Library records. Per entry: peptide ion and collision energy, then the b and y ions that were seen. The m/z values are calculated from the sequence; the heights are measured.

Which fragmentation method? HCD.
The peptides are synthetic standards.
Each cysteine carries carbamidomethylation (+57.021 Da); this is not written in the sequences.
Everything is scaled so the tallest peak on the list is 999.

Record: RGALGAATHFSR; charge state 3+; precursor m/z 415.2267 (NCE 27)
175.1190	30	y(1)
228.1399	10	b(5)²⁺
262.1510	70	y(2)
263.6584	30	b(6)²⁺
273.6428	330	y(4)²⁺
285.1670	20	b(3)
299.1770	20	b(7)²⁺
324.1666	170	y(5)²⁺
349.7008	40	b(8)²⁺
359.6852	70	y(6)²⁺
398.2510	30	b(4)
409.2194	999	y(3)
418.2303	90	b(9)²⁺
423.7145	20	y(8)²⁺
455.2725	160	b(5)
491.7645	20	b(10)²⁺
526.3096	260	b(6)
535.2805	10	b(11)²⁺
544.2858	30	y(11)²⁺
546.2783	300	y(4)
597.3467	230	b(7)
647.3260	140	y(5)
698.3944	170	b(8)
718.3631	50	y(6)
846.4217	20	y(8)

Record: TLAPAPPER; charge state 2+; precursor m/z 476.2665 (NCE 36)
175.1190	160	y(1)
215.1390	649	b(2)
249.6372	490	y(4)²⁺
286.1761	70	b(3)
333.6821	180	y(6)²⁺
401.2143	160	y(3)
498.2671	849	y(4)
569.3042	300	y(5)
666.3569	999	y(6)
737.3940	380	y(7)

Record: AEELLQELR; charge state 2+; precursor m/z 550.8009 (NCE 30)
175.1190	130	y(1)
201.0870	849	b(2)
288.2030	220	y(2)
329.6978	80	y(5)²⁺
330.1296	549	b(3)
386.2398	20	y(6)²⁺
417.2456	290	y(3)
443.2137	210	b(4)
450.7611	30	y(7)²⁺
545.3042	829	y(4)
556.2977	50	b(5)
658.3882	999	y(5)
771.4723	629	y(6)
900.5149	929	y(7)
1029.5575	20	y(8)

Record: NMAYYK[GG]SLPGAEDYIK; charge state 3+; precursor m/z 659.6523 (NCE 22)
147.1128	40	y(1)
246.0907	240	b(2)
317.1278	170	b(3)
423.2602	20	y(3)
446.7242	789	y(8)²⁺
480.1911	80	b(4)
486.7158	20	b(7)²⁺
503.2662	50	y(9)²⁺
543.2579	60	b(8)²⁺
643.2545	50	b(5)
667.8512	60	y(11)²⁺
738.3668	20	y(6)
749.3828	160	y(12)²⁺
795.3883	80	y(7)
830.9145	180	y(13)²⁺
866.4330	410	y(14)²⁺
885.3923	30	b(6)
892.4411	999	y(8)
972.4244	50	b(7)
1005.5251	40	y(9)
1085.5084	130	b(8)
1092.5571	80	y(10)